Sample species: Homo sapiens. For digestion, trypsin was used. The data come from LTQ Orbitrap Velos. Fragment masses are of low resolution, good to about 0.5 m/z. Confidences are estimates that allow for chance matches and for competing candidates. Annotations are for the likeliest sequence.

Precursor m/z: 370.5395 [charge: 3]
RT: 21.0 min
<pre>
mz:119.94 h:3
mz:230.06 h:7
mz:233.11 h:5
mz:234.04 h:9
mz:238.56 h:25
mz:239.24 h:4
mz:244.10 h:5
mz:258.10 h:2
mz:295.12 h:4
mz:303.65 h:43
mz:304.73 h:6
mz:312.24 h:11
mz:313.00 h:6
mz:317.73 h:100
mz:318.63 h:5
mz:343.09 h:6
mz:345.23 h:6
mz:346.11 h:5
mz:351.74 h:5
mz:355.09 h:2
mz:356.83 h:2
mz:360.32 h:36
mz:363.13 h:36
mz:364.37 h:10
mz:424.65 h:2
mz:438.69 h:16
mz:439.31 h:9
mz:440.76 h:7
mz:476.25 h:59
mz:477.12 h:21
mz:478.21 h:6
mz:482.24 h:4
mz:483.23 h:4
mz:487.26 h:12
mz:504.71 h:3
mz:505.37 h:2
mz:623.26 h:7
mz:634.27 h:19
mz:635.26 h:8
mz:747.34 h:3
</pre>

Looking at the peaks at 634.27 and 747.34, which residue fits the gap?
A difference of 113.07 is observed; it matches leucine or isoleucine (L/I), residue mass 113.08.

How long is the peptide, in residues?
9 residues.

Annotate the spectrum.
- b5++, 317.73
- y4+, 476.25
- y5-H2O++ or y5-NH3++, 303.65
- y3+, 363.13
- y4++, 238.56
- y4+ isotope, 477.12
- b5+, 634.27
- b7++, 438.69
- b4+, 487.26
- y5++, 312.24
- y2+, 234.04
- b5+ isotope, 635.26
- y5+, 623.26
- y7++, 440.76
- b2+, 230.06
- b4++, 244.10
- b8++, 482.24
- imm F, 119.94
- b6+, 747.34
- y8++, 504.71

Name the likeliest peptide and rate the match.
TKAWFLESK [confident]

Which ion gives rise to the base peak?
The peak at m/z 317.73 belongs to b5++, i.e. the first 5 residues (TKAWF), charge 2+.

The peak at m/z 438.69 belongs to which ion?
The ion observed at m/z 438.69 is b7++. It represents the first 7 residues (TKAWFLE), charge 2+.